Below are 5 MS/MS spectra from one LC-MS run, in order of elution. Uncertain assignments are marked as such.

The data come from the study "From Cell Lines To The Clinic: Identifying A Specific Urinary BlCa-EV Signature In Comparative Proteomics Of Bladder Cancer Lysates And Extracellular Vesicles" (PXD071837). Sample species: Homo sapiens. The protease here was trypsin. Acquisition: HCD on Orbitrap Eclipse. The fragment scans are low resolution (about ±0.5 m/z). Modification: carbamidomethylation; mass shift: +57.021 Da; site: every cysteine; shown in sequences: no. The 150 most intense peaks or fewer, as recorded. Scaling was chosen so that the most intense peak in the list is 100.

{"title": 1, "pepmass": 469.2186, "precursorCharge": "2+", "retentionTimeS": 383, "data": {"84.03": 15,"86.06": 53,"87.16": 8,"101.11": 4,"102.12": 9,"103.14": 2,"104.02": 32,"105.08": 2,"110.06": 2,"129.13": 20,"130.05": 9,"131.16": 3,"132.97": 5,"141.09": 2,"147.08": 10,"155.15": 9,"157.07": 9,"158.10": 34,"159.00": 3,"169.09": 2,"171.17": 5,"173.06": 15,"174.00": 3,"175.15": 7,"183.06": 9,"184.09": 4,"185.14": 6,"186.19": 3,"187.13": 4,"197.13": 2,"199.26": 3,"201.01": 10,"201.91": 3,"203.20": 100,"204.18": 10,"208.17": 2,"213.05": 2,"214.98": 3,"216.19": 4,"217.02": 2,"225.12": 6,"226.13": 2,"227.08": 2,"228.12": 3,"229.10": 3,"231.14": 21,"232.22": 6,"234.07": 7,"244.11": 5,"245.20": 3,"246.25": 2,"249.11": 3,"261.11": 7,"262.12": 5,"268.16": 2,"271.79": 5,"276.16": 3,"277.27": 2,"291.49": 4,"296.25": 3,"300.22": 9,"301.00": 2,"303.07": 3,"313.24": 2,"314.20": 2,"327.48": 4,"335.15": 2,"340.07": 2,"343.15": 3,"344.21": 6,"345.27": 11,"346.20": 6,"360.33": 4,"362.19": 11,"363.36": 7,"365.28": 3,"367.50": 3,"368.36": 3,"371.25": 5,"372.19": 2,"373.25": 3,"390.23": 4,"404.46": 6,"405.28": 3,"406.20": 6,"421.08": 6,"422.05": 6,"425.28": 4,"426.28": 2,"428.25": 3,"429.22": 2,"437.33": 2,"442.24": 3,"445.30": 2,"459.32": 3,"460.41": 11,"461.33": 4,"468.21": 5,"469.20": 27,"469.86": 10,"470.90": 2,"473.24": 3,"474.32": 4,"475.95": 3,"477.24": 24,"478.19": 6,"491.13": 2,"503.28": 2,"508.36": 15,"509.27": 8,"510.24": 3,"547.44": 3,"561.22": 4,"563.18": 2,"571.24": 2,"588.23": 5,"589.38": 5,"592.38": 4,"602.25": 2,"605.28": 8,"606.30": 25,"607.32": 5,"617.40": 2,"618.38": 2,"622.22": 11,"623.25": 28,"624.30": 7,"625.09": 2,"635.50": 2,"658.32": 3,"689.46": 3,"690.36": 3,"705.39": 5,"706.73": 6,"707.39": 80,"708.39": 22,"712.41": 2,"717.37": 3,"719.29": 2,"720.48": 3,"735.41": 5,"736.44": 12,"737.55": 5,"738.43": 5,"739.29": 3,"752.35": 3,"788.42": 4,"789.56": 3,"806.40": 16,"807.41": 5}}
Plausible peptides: {"MVTEDQSK": "99%"}
Mods: none | Backbone bonds with an ion: 7 of 7 | Protein match: Large ribosomal subunit protein mL39 (MRPL39, Q9NYK5) | Observed mass: 936.423 Da | Residues the ladder does not order: none
Identified fragments:
129.13 y1-H2O
147.08 y1
203.20 a2
231.14 b2
234.07 y2
314.20 b3-H2O
345.27 y3-NH3 or y6-H2O++
362.19 y3
460.41 p-H2O++
477.24 y4
478.19 y4 isotope
588.23 y5-H2O
606.30 y5
607.32 y5 isotope
707.39 y6
708.39 y6 isotope
788.42 y7-H2O
789.56 y7-H2O isotope
806.40 y7
807.41 y7 isotope

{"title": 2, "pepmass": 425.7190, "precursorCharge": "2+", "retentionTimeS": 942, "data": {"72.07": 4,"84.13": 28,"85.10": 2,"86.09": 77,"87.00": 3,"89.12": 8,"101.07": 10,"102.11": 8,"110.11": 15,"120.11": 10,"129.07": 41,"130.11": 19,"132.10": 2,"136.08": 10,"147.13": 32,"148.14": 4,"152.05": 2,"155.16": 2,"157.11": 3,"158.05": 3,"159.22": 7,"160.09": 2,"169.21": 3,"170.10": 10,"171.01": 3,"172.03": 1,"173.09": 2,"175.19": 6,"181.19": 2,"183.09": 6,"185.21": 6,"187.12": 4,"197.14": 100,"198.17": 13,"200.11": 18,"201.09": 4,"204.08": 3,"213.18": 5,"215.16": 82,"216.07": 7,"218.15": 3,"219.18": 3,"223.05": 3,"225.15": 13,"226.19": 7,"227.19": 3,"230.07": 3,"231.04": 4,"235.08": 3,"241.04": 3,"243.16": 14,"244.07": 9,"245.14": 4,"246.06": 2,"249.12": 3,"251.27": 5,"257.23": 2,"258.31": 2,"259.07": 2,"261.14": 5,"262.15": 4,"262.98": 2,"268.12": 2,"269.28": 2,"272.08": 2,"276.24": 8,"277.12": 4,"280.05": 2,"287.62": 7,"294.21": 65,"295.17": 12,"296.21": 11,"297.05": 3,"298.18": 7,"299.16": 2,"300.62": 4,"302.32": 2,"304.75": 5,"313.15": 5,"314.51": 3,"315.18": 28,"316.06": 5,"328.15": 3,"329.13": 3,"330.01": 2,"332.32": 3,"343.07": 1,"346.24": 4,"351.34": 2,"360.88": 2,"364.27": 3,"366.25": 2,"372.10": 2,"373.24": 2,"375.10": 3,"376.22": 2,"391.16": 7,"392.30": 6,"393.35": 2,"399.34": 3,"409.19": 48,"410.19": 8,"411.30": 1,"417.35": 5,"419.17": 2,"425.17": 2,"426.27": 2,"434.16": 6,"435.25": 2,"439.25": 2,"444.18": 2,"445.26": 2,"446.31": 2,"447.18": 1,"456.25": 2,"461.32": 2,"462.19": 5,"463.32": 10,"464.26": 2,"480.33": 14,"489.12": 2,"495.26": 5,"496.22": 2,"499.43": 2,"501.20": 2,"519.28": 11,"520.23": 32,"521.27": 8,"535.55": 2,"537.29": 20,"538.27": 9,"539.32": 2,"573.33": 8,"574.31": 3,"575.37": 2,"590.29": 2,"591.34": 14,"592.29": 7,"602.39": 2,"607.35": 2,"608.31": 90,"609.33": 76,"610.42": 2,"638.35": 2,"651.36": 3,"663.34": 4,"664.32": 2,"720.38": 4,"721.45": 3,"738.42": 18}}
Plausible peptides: {"EIAQDFK": "95%"}
Mods: none | Backbone bonds with an ion: 5 of 6 | Observed mass: 849.423 Da | Residues the ladder does not order: E1-I2
Identified fragments:
86.09 imm. L/I
120.11 imm. F
129.07 y1-H2O
147.13 y1
215.16 a2
225.15 b2-H2O
243.16 b2
276.24 y2-H2O
294.21 y2
409.19 y3
410.19 y3 isotope
519.28 y4-H2O
520.23 y4-NH3
521.27 y4-NH3 isotope
537.29 y4
538.27 y4 isotope
590.29 y5-H2O
591.34 y5-NH3
592.29 y5-NH3 isotope
608.31 y5

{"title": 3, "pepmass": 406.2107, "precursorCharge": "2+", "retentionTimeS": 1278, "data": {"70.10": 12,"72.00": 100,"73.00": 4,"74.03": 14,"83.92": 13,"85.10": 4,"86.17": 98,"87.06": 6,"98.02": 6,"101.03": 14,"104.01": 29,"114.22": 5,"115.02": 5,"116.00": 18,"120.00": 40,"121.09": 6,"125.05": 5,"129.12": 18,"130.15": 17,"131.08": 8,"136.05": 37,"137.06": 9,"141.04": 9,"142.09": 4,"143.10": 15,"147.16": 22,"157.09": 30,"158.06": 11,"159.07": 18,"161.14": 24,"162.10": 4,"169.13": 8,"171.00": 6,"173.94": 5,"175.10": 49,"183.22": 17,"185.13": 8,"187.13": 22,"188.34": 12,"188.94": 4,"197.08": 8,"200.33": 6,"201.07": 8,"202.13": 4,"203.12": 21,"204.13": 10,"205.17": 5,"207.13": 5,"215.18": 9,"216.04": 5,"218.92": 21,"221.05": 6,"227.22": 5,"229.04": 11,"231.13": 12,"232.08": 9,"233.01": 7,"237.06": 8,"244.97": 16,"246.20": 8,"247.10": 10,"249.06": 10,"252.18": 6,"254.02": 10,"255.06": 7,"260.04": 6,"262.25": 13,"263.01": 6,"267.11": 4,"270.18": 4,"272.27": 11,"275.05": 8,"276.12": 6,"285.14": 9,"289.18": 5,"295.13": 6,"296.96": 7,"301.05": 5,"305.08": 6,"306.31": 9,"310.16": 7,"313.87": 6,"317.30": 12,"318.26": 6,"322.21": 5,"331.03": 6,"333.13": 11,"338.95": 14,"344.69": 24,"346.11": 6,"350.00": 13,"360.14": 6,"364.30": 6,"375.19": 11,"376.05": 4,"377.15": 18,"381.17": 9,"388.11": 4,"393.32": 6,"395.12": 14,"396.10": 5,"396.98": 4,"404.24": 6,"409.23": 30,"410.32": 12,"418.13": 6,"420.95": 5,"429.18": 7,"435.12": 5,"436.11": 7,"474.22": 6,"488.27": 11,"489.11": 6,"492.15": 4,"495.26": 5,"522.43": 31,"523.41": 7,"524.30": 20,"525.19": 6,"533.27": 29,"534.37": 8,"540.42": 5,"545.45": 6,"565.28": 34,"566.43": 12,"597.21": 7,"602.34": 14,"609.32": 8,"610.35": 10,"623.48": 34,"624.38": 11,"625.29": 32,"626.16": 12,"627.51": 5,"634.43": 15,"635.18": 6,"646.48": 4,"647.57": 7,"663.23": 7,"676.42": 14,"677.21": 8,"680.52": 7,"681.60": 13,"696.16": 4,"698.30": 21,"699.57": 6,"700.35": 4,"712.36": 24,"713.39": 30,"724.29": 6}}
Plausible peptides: {"VSTFAMR": "90%"}
Mods: none | Backbone bonds with an ion: 6 of 6 | Protein match: Acyl-coenzyme A thioesterase MBLAC2 (MBLAC2, Q68D91) | Observed mass: 810.407 Da | Residues the ladder does not order: none
Identified fragments:
104.01 imm. M
120.00 imm. F
157.09 y1-H2O
159.07 a2
169.13 b2-H2O
175.10 y1
187.13 b2
270.18 b3-H2O
289.18 y2-NH3
306.31 y2
360.14 y3-NH3
377.15 y3
488.27 b5-H2O
524.30 y4
525.19 y4 isotope
625.29 y5
626.16 y5 isotope
712.36 y6

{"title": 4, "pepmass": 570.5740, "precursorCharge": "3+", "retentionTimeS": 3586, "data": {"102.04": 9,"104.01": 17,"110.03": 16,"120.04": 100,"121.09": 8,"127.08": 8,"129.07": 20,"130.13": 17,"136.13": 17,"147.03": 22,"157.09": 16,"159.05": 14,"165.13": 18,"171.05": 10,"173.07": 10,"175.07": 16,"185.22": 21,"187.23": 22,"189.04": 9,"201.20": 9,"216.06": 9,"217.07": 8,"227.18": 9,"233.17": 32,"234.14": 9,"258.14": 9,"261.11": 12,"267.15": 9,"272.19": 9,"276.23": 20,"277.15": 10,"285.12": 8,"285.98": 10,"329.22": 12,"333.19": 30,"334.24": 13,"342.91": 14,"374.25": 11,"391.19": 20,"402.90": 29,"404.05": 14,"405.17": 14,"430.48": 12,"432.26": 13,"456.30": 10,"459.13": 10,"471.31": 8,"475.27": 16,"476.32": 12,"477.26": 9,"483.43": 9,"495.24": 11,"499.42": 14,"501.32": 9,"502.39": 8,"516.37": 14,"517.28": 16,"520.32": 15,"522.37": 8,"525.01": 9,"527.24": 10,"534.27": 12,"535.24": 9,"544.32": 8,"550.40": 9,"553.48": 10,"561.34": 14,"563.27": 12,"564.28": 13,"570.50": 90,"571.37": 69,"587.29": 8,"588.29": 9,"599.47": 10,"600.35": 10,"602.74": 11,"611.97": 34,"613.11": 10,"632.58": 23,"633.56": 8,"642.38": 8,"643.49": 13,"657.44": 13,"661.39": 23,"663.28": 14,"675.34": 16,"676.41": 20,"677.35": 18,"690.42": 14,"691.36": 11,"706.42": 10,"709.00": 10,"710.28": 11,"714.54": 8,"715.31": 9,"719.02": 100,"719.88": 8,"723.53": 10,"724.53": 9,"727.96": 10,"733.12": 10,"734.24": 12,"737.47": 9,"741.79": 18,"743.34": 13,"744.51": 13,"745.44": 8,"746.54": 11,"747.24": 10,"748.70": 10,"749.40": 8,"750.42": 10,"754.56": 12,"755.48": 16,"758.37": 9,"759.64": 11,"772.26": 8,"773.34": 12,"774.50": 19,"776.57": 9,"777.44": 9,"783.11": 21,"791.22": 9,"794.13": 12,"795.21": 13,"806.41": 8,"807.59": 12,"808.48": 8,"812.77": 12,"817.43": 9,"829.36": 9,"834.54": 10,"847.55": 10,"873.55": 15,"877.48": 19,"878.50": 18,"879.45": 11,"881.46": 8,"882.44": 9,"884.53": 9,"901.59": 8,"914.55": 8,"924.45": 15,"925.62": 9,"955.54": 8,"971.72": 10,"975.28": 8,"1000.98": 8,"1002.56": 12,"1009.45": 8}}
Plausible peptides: unidentified
Observed mass: 1708.700 Da

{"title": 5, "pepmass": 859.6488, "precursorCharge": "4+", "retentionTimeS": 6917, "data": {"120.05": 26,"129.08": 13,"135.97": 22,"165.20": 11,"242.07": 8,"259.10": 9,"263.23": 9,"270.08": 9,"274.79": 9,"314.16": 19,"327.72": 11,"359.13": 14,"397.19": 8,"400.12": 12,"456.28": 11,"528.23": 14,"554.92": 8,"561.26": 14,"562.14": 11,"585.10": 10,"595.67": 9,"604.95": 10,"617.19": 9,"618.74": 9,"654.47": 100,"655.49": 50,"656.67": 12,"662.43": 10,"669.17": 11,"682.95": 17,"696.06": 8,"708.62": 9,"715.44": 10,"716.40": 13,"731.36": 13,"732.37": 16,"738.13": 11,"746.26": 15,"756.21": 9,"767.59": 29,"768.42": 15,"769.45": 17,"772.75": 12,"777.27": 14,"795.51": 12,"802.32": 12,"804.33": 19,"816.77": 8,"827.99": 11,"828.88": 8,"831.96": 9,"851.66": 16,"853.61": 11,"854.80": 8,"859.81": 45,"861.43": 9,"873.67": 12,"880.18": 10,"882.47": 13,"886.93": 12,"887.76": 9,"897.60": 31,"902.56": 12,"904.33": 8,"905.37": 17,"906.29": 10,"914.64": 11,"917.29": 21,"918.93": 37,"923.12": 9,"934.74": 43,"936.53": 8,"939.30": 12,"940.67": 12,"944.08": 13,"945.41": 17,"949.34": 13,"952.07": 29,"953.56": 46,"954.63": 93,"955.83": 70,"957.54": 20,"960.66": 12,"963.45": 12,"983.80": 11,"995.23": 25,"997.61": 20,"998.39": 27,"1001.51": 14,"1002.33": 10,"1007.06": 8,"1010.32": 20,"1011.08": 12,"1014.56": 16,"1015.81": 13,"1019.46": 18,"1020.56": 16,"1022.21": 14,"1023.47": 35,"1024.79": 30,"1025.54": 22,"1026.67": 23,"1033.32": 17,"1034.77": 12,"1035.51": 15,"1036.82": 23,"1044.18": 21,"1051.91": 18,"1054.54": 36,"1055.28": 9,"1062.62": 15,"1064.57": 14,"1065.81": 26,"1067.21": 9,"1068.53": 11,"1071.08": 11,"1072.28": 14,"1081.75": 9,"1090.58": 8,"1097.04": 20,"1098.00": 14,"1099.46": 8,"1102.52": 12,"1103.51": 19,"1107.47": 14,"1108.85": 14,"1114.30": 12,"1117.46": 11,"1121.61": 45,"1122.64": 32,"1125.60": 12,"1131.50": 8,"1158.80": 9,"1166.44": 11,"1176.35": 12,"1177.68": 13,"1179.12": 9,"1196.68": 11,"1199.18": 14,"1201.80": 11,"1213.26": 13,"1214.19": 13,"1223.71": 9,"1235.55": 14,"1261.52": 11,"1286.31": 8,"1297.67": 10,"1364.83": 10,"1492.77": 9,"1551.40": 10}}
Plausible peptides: unassigned
Observed mass: 3434.566 Da